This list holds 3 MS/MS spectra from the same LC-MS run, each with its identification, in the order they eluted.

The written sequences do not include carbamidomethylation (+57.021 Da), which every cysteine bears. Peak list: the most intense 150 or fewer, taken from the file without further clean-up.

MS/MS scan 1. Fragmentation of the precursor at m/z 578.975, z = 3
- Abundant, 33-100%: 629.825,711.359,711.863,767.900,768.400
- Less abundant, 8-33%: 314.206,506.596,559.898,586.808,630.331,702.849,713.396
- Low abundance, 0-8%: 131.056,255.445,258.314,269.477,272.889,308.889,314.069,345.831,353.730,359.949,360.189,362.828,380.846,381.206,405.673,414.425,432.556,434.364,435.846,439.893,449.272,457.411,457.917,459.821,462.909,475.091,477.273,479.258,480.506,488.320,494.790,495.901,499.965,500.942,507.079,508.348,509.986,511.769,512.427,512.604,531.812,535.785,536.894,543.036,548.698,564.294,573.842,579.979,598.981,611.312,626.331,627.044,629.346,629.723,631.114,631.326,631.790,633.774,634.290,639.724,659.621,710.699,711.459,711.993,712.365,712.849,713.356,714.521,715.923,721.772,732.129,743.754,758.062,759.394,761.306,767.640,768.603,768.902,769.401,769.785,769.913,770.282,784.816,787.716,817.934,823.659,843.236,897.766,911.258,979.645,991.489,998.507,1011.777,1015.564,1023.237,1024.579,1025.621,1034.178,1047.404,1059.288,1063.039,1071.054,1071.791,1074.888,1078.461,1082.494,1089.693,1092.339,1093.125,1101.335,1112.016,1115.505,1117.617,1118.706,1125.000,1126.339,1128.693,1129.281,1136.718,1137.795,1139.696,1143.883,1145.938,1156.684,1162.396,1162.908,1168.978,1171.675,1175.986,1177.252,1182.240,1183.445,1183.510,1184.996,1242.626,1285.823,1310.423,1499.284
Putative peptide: TVIYSTNSRPTGVPSR, 0.90
Chemical formula: C74H123N23O25; Order taken from the database: T1-V2, N7-R9, P10-R16
Labelled peaks:
y7+: 713.396
y10++: 535.785
y12++: 629.825
y13++: 711.359
y14++: 767.900
b3+: 314.206
b4+: 477.273
b5+: 564.294
b9++: 511.769
y13-NH3++: 702.849
y14-NH3++: 759.394
a4+: 449.272
y12++ isotope: 630.331
y13++ isotope: 711.863
y13++ 2nd isotope: 712.365
y14++ isotope: 768.400
y14++ 2nd isotope: 768.902
y14++ 3rd isotope: 769.401

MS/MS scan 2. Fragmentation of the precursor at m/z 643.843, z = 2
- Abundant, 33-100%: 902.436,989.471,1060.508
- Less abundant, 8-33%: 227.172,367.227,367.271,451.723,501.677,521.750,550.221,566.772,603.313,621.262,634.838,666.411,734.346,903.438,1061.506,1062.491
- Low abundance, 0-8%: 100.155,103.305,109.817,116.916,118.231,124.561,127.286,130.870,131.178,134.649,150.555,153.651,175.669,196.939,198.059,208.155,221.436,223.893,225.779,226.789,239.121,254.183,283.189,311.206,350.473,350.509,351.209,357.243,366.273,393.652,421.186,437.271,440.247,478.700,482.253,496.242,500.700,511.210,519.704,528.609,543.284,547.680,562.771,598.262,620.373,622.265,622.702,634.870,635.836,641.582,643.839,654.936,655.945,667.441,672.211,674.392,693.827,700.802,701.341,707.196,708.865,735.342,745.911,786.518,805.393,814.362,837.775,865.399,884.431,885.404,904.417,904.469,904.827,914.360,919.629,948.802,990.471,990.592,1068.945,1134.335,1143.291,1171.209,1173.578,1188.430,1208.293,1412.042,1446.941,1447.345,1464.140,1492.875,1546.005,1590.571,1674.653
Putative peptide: LLASPALAEMDR, 0.99
Chemical formula: C55H95N15O18S; Order taken from the database: M10-R12
Labelled peaks:
y3+: 421.186
y4+: 550.221
y5+: 621.262
y6+: 734.346
y7+: 805.393
y8+: 902.436
y8++: 451.723
y9+: 989.471
y10+: 1060.508
y11+: 1173.578
b2+: 227.172
b7+: 666.411
y8-H2O+: 884.431
y8-NH3+: 885.404
y10-H2O++: 521.750
b4-H2O+: 367.227
p-H2O++: 634.838
p++: 643.839
y5+ isotope: 622.265
y8+ isotope: 903.438
y9+ isotope: 990.471
y10+ isotope: 1061.506

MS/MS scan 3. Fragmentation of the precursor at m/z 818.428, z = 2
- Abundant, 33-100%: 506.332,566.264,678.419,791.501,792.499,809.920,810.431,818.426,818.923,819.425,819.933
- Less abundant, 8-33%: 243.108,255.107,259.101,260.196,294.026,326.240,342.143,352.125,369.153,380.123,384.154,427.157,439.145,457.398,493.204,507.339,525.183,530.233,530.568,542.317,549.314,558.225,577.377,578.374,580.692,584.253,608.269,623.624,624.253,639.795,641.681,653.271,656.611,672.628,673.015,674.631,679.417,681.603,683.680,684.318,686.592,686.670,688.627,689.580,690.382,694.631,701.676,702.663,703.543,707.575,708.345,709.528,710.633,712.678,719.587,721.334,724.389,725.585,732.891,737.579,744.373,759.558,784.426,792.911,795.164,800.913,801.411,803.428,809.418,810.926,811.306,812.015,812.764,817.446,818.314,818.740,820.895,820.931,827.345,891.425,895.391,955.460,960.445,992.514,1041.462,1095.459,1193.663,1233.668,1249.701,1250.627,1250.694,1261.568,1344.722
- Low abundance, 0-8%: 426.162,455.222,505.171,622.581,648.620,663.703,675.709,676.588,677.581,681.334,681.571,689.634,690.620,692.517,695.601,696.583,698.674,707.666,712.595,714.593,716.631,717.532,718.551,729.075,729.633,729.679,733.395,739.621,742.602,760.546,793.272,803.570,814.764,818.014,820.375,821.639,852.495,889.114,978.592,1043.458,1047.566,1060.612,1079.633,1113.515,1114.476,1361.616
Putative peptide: GGGSQGNTWLTAFVLK, 0.99
Chemical formula: C74H114N20O22; Order taken from the database: G6-N7, T8-W9, F13-V14, L15-K16
Labelled peaks:
y2+: 260.196
y4+: 506.332
y5+: 577.377
y6+: 678.419
y7+: 791.501
y11+: 1249.701
y13++: 732.891
b4+: 259.101
b7+: 558.225
y9-H2O+: 1060.612
y13-NH3++: 724.389
b5-H2O+: 369.153
b6-NH3+: 427.157
b9-H2O+: 827.345
b11-H2O+: 1041.462
b12-NH3+: 1113.515
a7+: 530.233
p-H2O++: 809.418
p-NH3++: 809.920
p++: 818.426
y4+ isotope: 507.339
y6+ isotope: 679.417
y13++ isotope: 733.395
y7+ isotope: 792.499
p++ isotope: 818.923
p++ 2nd isotope: 819.425
p++ 3rd isotope: 819.933

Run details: For digestion, trypsin was used. The instrument used was maXis.